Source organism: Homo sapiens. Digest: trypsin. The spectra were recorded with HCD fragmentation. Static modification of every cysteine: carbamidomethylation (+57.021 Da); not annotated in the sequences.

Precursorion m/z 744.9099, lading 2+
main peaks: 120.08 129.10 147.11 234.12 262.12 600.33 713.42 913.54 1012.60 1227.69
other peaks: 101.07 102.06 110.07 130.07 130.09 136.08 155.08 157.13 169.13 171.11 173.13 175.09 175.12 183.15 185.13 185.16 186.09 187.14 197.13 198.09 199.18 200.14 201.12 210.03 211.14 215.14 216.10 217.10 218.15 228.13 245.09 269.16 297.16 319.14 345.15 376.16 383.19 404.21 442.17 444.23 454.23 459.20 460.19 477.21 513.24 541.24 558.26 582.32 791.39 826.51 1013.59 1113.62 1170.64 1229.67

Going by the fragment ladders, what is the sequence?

The precursor m/z of 744.9099 at charge 2+ translates to a neutral mass of 1487.805 Da.

y-ion series, C-terminus onward, starting at 19.018 (water plus a proton):
y1 147.11: +128.09 = K
y2 218.15: +71.04 = A
y(n) 404.21: +186.06 = a gap that fits W, or A + D, or E + G (order open)
y(n) 600.33: +196.12 = a gap that fits P + V (order open)
y(n) 713.42: +113.09 = L/I
y(n) 826.51: +113.09 = L/I
y(n) 913.54: +87.03 = S
y(n) 1012.60: +99.06 = V
y(n) 1227.69: +215.09 = a gap that fits N + T, or Q + S (order open)
The gap from the last y ion to the whole peptide (MH+) is 261.12, which corresponds to a gap that fits F + N (order open)

Series: b; read from: N-terminus; start: a proton (1.007):
b2 262.12: +261.11 = a gap that fits F + N (order open)
b3 319.14: +57.02 = G
b4 376.16: +57.02 = G
b5 477.21: +101.05 = T

Together the steps give [261.11]GGTVSLL[196.12][186.06]AK, with each open stretch written as its mass. Mass does not tell L from I, so L stands for either.

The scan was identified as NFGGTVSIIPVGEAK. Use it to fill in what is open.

NF weighs 261.111, for the gap of 261.11.
PV weighs 196.121, for the gap of 196.12.
GE weighs 186.064, for the gap of 186.06.
The peptide's calculated mass is 1487.798 Da.

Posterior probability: 0.99
Annotated peaks: 102.06 [imm(E)] | 120.08 [imm(F)] | 129.10 [y1-H2O] | 130.09 [y1-NH3] | 147.11 [y1] | 169.13 [int(PV-CO)] | 183.15 [int(IP-CO)] | 197.13 [int(PV)] | 198.09 [int(GGT-H2O)] | 200.14 [y2-H2O] | 201.12 [y2-NH3] | 211.14 [int(IP)] | 216.10 [int(GGT)] | 218.15 [y2] | 234.12 [a2] | 245.09 [b2-NH3] | 262.12 [b2] | 319.14 [b3] | 376.16 [b4] | 383.19 [int(PVGE)] | 404.21 [y4] | 454.23 [int(PVGEA)] | 459.20 [b5-H2O] | 460.19 [b5-NH3] | 477.21 [b5] | 558.26 [b6-H2O] | 582.32 [y6-H2O] | 600.33 [y6] | 713.42 [y7] | 826.51 [y8] | 913.54 [y9] | 1012.60 [y10] | 1227.69 [y13]